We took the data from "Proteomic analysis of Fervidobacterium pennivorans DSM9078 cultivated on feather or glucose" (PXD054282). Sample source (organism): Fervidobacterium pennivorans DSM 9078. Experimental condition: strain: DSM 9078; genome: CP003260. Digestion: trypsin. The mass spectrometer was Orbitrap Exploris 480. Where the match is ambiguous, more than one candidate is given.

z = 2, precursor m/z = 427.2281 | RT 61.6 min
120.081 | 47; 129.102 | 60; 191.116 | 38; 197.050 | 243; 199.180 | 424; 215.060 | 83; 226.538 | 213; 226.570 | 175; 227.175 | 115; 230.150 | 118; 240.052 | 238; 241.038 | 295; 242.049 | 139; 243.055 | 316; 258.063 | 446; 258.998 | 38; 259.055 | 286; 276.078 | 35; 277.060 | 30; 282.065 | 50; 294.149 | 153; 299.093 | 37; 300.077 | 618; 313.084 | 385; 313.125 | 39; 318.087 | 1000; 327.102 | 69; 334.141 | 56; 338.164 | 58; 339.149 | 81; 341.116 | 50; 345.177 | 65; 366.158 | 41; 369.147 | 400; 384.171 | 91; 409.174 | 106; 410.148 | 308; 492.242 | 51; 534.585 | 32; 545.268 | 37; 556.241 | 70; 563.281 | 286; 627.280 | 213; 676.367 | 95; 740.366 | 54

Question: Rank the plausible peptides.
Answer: LLAFDM[+15.9949]K
Estimated confidence: 99%
Close rivals: none

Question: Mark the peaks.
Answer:
294.149 → y2
409.174 → y3
556.241 → y4
627.280 → y5
740.366 → y6
227.175 → b2
129.102 → y1-18
230.150 → y2-64
345.177 → y3-64
492.242 → y4-64
563.281 → y5-64
676.367 → y6-64
199.180 → a2
120.081 → imm F

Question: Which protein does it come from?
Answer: Phosphoglycerate dehydrogenase-like oxidoreductase (Ferpe_0341, H9UAD9), residues 158 to 164.

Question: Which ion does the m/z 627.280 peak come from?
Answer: The annotation at m/z 627.280 is y5, which stands for the last 5 residues (AFDMK), charge 1+.